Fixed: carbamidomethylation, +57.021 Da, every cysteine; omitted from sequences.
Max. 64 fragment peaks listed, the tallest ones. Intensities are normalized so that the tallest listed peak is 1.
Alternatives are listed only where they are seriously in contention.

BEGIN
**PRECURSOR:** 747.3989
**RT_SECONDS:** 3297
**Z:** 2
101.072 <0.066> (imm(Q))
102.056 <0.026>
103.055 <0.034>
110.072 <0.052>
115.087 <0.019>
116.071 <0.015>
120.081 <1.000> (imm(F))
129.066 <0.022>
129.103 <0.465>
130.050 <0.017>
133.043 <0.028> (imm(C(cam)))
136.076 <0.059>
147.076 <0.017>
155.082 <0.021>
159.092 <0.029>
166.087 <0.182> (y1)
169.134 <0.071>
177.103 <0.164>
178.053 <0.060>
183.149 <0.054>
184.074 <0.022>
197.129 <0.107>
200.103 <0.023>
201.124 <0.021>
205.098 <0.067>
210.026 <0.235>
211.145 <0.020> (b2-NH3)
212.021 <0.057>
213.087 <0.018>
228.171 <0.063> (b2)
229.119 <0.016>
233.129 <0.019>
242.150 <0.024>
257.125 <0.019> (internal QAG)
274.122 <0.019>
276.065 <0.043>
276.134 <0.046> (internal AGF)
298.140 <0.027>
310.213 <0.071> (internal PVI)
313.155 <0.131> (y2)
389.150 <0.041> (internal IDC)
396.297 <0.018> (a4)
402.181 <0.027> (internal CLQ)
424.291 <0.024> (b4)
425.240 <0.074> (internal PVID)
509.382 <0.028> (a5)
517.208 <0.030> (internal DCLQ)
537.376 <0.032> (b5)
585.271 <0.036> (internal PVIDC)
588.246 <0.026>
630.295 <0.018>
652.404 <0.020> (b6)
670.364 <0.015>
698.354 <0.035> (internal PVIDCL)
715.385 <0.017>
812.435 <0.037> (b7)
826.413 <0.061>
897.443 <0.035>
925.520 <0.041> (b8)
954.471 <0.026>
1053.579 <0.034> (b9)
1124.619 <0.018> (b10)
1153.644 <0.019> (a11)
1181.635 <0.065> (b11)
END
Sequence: KVPVIDCLQAGFF
Match confidence: 0.99
Mods: only the fixed ones; Formula: C70H108N16O18S; Monoisotopic mass: 1492.7748 Da; Share of listed intensity explained: 52%; Bonds covered: 10 of 12; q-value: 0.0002; Measured neutral mass: 1492.783 Da; Residues the ladder does not order: K1-V2, P3-V4

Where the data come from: This sample is of Macrostomum lignano origin. Recorded for this sample: strain: DV1; material: tail tissue; extract: deglycosylated. enzyme=Lys-N. Instrument: Q Exactive, HCD.